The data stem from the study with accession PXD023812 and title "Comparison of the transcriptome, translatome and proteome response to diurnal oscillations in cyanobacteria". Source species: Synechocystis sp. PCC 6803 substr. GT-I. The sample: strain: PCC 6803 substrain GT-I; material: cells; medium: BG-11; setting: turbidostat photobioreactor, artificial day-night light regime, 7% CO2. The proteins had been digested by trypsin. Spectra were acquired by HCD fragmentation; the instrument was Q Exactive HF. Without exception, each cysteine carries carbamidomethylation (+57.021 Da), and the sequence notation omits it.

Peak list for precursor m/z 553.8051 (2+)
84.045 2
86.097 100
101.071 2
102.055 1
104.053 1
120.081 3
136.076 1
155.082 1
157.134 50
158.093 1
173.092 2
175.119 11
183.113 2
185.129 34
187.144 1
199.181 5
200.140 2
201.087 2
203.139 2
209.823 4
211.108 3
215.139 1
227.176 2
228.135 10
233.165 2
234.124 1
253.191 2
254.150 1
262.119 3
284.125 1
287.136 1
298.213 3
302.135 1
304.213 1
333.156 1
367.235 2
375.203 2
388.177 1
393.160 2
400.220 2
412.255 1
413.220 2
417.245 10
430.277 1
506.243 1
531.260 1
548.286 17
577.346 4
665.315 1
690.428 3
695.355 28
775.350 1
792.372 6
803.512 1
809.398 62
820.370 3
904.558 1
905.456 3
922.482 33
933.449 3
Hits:
  ALINFMLER (99%)
Modified residues: none
Formula: C50H83N13O13S
Calculated mass: 1105.5954 Da
Mass error: +0.2 ppm
Explained intensity: 88%
Cleavages seen: 6 of 8
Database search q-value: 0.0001
Source protein: Serine--tRNA ligase (serS, P73201)
Location: 184-192
Precursor neutral mass: 1105.596 Da
Residues whose order the peaks leave open: A1-L2, L7-E8
Fragment ions: 84.045 [imm E-H2O], 86.097 [imm L/I], 102.055 [imm E], 104.053 [imm M], 120.081 [imm F], 157.134 [a2], 158.093 [y1-NH3], 175.119 [y1], 185.129 [b2], 199.181 [int(LI-CO)], 200.140 [int(IN-CO)], 227.176 [int(LI)], 228.135 [int(IN)], 234.124 [int(NF-CO)], 262.119 [int(NF)], 287.136 [y2-NH3], 298.213 [b3], 375.203 [int(INF)], 393.160 [int(NFM)], 400.220 [y3-NH3], 412.255 [b4], 417.245 [y3], 506.243 [int(INFM)], 531.260 [y4-NH3], 548.286 [y4], 695.355 [y5], 792.372 [y6-NH3], 809.398 [y6], 905.456 [y7-NH3], 922.482 [y7]
Apparently also in the isolation window: AETLLFAALR [z=2] - 201.087 [b2], 302.135 [b3], 430.277 [y4], 577.346 [y5], 690.428 [y6], 803.512 [y7], 904.558 [y8]